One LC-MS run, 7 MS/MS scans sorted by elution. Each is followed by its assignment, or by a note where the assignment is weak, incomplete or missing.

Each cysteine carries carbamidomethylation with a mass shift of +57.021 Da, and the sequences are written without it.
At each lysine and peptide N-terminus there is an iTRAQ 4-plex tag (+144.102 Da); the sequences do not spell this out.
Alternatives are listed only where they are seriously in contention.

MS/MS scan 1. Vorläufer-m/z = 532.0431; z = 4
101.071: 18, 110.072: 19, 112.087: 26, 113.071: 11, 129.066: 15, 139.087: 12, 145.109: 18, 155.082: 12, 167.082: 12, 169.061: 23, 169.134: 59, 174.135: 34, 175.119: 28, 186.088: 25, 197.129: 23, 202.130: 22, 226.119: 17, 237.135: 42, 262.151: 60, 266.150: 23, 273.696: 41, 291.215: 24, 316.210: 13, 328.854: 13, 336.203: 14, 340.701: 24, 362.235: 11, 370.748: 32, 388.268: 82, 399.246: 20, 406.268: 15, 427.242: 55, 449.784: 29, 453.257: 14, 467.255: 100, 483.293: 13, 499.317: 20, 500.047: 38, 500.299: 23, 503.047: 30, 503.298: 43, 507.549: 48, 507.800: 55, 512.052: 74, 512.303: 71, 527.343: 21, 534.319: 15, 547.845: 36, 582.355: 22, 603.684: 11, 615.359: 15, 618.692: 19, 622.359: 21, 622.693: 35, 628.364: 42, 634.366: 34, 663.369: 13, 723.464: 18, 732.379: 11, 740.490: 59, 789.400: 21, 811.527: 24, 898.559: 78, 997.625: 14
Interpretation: GPQPRPSS[Phospho]PVSAPVRPK (very likely) / GPQPRPS[Phospho]SPVSAPVRPK (long shot)
Positional isomers that this scan does not fully resolve.
What each peak is (best match): Imm-Q (101.07), Imm-R-NH3 (112.09), intact tag (145.11), internal-PV-CO (169.13), a1 (174.14), internal-PV (197.13), b1 (202.13), internal-PQ (226.12), y1 (291.22), b5++ (340.70), y5-NH3++ (362.24), y5++ (370.75), y2 (388.27), a3 (399.25), y6++ (406.27), b3 (427.24), y7++ (449.78), b8-H3PO4++ (467.26), y8++ (499.32), precursor-H3PO4++++ (507.55), precursor-H3PO4++++ iso1 (507.80), y3-NH3 (527.34), y9++ (547.85), y10-H3PO4++ (582.36), b5-NH3 (663.37), y5-NH3 (723.46), y5 (740.49), y6 (811.53), y7 (898.56), y8 (997.63)

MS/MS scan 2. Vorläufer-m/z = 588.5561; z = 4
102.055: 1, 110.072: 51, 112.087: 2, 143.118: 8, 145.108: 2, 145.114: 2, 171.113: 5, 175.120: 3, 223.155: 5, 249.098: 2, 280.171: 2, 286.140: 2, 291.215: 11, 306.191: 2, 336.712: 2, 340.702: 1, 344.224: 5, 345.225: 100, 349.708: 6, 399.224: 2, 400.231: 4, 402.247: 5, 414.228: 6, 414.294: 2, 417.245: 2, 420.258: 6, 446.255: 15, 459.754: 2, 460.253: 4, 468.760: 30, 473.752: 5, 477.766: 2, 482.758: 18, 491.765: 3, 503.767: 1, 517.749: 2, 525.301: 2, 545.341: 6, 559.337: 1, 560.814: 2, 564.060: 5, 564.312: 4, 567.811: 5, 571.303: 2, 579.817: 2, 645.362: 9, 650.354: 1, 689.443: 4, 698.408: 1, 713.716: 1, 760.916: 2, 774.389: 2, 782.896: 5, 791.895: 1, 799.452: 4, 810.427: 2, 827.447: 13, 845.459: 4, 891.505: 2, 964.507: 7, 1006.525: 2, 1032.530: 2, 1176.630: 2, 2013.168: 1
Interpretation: LRQS[Phospho]SEHIGLDSDLREK (very likely) / LRQSS[Phospho]EHIGLDSDLREK (long shot)
Positional isomers that this scan does not fully resolve.
What each peak is (best match): Imm-E (102.06), Imm-H (110.07), Imm-R-NH3 (112.09), internal-IG-CO (143.12), intact tag (145.11), internal-IG (171.11), y3-NH3++ (280.17), internal-GLD (286.14), y1 (291.22), b4-H3PO4++ (306.19), y4-NH3++ (336.71), y4++ (345.23), b5-H3PO4++ (349.71), internal-IGLD (399.22), y2-H2O (402.25), b6-H3PO4++ (414.23), b2 (414.29), y2 (420.26), y6++ (446.26), b7-H3PO4++ (482.76), y7++ (503.77), y3-NH3 (559.34), precursor-H3PO4++++ (564.06), precursor-H3PO4++++ iso1 (564.31), b9-H3PO4++ (567.81), y9-H2O++ (579.82), y10++ (645.36), y4 (689.44), b5-H3PO4 (698.41), b13-H3PO4++ (782.90), b6-H3PO4 (827.45), y6 (891.51), b7-H3PO4 (964.51), y7 (1006.53), y9 (1176.63)

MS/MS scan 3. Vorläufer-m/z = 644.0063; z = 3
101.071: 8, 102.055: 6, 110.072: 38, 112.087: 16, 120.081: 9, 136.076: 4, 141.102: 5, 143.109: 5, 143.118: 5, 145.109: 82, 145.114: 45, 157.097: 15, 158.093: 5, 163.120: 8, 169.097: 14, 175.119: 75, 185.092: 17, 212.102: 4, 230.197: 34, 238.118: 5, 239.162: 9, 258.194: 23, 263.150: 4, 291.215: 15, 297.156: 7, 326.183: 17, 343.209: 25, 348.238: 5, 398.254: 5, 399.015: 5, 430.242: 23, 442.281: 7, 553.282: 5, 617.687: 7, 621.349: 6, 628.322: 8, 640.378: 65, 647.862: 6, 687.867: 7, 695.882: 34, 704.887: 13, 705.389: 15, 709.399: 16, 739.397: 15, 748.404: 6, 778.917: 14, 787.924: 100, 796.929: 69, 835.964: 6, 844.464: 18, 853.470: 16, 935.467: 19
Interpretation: LPSPAQTQRS[Phospho]PLSPAR (very likely)
What each peak is: Imm-Q (101.07), Imm-R-NH3 (112.09), internal-PA-CO (141.10), intact tag (145.11), internal-PS-CO (157.10), y1-NH3 (158.09), internal-PA (169.10), y1 (175.12), internal-PS (185.09), a1 (230.20), b1 (258.19), internal-PAQ (297.16), y3-NH3 (326.18), y3 (343.21), y4 (430.24), b3 (442.28), y6 (640.38), y13-H3PO4++ (695.88), y7-H3PO4 (709.40), y14-H3PO4++ (739.40), y15-H3PO4++ (787.92)

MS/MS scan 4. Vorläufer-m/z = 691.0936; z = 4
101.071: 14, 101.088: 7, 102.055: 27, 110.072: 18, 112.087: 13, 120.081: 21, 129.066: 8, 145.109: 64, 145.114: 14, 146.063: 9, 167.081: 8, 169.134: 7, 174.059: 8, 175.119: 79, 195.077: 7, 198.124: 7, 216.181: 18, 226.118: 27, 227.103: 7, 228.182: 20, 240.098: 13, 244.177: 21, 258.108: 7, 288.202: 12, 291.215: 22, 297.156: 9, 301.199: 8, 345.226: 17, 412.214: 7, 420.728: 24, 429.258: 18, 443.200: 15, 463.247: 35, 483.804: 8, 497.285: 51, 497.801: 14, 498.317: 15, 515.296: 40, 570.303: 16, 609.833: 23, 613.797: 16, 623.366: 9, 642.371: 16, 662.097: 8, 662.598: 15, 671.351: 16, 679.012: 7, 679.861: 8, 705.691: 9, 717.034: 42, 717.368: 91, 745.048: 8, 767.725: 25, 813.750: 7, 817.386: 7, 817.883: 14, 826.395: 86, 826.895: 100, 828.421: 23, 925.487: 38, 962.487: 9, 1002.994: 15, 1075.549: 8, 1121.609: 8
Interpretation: VTST[Phospho]PQKPQAEQEENRFTFR (toss-up) / VTS[Phospho]TPQKPQAEQEENRFTFR (long shot)
Positional isomers that this scan does not fully resolve.
What each peak is (best match): Imm-Q (101.07), Imm-E (102.06), Imm-R-NH3 (112.09), Imm-F (120.08), intact tag (145.11), y1 (175.12), a1 (216.18), b1 (244.18), internal-PQA (297.16), b2 (345.23), y6-NH3++ (412.21), y6++ (420.73), internal-PQK (498.32), b4-H3PO4 (515.30), y4 (570.30), y9++ (613.80), y16+++ (717.03), y16+++ iso1 (717.37), y13-H2O++ (817.39), y13-NH3++ (817.88), y13++ (826.40), y13++ iso1 (826.90), y14++ (962.49)

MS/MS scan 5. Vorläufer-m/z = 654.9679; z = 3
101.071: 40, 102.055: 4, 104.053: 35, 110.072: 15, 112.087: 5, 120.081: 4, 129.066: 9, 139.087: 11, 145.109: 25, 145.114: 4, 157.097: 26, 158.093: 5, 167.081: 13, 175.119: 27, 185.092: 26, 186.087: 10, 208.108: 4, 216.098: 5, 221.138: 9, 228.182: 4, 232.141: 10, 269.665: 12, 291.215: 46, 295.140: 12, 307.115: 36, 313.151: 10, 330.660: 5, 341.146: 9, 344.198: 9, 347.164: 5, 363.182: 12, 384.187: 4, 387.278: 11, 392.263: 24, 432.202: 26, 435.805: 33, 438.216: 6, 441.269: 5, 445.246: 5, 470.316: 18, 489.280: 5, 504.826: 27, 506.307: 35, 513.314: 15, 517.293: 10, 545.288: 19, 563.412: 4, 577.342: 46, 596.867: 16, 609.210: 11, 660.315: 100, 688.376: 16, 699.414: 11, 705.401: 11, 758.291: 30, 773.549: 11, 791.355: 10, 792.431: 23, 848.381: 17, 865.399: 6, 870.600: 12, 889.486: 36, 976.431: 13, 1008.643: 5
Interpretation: SMS[Phospho]LDMGQPSQANTK (near certain)
What each peak is: Imm-Q (101.07), Imm-M (104.05), intact tag (145.11), internal-PS-CO (157.10), internal-GQ-CO (158.09), internal-PS-H2O (167.08), internal-PS (185.09), internal-GQ (186.09), internal-SQ (216.10), b1 (232.14), y1 (291.22), internal-QPS-H2O (295.14), internal-QPS (313.15), y5-H2O++ (344.20), b2 (363.18), internal-PSQA (384.19), y2 (392.26), b3-H3PO4 (432.20), y7++ (445.25), y3-NH3 (489.28), y3 (506.31), b4-H3PO4 (545.29), y4 (577.34), b5-H3PO4 (660.32), y5-NH3 (688.38), y5 (705.40), b5 (758.29), b6-H3PO4 (791.36), y6 (792.43), b7-H3PO4 (848.38), y7 (889.49), b8-H3PO4 (976.43)

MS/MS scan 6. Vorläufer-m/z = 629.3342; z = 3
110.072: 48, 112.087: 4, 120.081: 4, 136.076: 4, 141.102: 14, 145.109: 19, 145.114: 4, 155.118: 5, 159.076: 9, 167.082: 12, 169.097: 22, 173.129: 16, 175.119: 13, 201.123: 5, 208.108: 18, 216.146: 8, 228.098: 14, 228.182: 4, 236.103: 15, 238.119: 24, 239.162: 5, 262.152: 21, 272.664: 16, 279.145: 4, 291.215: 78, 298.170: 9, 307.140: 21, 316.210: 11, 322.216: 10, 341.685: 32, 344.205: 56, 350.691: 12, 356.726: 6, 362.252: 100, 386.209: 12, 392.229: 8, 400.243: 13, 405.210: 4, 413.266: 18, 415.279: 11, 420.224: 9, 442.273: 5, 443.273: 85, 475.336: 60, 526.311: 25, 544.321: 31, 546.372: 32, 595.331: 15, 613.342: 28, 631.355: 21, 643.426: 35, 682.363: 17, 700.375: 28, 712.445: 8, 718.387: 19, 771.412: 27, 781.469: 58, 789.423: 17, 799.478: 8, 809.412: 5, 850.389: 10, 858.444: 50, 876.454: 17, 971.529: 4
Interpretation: AGAVTSSASLSS[Phospho]PALAK (very likely)
What each peak is: internal-PA-CO (141.10), intact tag (145.11), internal-SA (159.08), internal-PA (169.10), internal-VT-CO (173.13), internal-VT (201.12), b1 (216.15), y1 (291.22), a3 (316.21), y5++ (322.22), b3 (344.21), y6-H3PO4++ (356.73), y2 (362.25), y7-H3PO4++ (400.24), a4 (415.28), b4 (443.27), y3 (475.34), b5-H2O (526.31), b5 (544.32), y4 (546.37), b6-H2O (613.34), b6 (631.36), y5 (643.43), b7-H2O (700.38), y6-H3PO4 (712.45), b7 (718.39), b8-H2O (771.41), b8 (789.42), y7-H3PO4 (799.48), b9-H2O (858.44), b9 (876.45), b10-H2O (971.53)

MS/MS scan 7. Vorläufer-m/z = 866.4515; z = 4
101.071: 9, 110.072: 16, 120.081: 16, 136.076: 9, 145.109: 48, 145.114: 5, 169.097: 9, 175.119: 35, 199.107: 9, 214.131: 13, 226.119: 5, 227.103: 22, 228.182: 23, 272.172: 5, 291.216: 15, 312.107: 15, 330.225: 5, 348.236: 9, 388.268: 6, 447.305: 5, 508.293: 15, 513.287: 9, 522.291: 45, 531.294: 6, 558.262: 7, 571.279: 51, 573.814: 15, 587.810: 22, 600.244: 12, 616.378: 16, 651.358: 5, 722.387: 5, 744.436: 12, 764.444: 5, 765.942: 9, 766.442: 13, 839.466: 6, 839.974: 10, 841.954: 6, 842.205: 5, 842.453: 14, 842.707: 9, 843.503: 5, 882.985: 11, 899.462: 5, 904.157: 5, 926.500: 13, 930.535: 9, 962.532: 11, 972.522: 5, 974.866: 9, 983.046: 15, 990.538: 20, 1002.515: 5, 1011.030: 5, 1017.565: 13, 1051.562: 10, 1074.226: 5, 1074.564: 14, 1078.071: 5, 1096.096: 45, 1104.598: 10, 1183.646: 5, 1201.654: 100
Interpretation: S[Phospho]TENVNKMPELSSFGKPSSSVQGTGLIR (near certain)
What each peak is: Imm-Q (101.07), Imm-F (120.08), intact tag (145.11), y1 (175.12), internal-PE-CO (199.11), internal-PE (227.10), b1 (312.11), internal-GK (330.23), b7-H3PO4++ (522.29), b4-H3PO4 (558.26), b7++ (571.28), b8-H3PO4++ (587.81), y6 (616.38), y7 (744.44), y14++ (765.94), y14++ iso1 (766.44), y15++ (839.47), y15++ iso1 (839.97), precursor-H3PO4++++ (841.95), precursor-H3PO4++++ iso1 (842.21), precursor-H3PO4++++ iso2 (842.45), precursor-H3PO4++++ iso3 (842.71), y8 (843.50), y16++ (882.99), y17++ (926.50), y9 (930.54), y18++ (983.05), y10 (1017.57), y20++ (1096.10), y11 (1104.60), y12-H2O (1183.65), y12 (1201.65)

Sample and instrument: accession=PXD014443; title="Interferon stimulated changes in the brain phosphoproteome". The analysed material came from Mus musculus. Experimental condition: material: primary astrocytes; extract: singly phosphorylated peptides; fraction: 2. The protease here was trypsin. The measurements were made on Q Exactive.